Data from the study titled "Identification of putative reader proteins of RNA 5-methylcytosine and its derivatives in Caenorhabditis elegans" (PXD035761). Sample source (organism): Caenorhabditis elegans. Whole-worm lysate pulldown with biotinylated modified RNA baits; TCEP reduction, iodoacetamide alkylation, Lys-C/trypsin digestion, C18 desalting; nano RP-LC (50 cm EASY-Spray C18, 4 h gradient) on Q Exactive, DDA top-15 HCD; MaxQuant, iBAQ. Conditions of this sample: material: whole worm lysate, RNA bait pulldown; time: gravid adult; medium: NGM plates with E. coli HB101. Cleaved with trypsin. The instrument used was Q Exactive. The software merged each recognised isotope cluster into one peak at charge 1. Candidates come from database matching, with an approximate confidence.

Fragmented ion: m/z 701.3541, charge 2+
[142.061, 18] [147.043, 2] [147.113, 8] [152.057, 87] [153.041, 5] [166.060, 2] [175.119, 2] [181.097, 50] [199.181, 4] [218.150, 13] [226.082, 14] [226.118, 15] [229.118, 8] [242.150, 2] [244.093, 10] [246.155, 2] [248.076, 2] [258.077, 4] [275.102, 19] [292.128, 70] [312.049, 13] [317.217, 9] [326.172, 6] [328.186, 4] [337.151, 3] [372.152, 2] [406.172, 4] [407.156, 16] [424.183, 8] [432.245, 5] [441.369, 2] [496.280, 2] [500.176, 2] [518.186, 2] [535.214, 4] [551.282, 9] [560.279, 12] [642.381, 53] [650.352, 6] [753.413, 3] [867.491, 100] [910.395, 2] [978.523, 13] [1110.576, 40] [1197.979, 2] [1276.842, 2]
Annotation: 147.113: y1 +K; 218.150: y2 +A; 317.217: y3 +V; 432.245: y4 +D; 642.381: y6 +PL; 867.491: y8 +PQ; 1110.576: y10 +N(+0.98)Q; 292.128: b2 +YQ; 407.156: b3 +N(+0.98); 535.214: b4 +Q; 753.413: y7-NH3; 978.523: y9-NH3; 275.102: b2-NH3; 518.186: b4-NH3; 226.118: internal QP; 229.118: internal LD; 244.093: internal QN(+0.98); 326.172: internal PLD; 328.186: internal LDV; 372.152: internal QN(+0.98)Q; 551.282: internal PQPLD; 650.352: internal PQPLDV
Candidate peptides: {"YQN(+0.98)QPQPLDVAK": "95%", "YQNQ(+0.98)PQPLDVAK": "5%"}
The doubt is over which residue is modified.
Modified residues: deamidation on N3
Precursor error: +0.0 ppm
Intensity explained: 63%
Cleavages seen: 8 of 11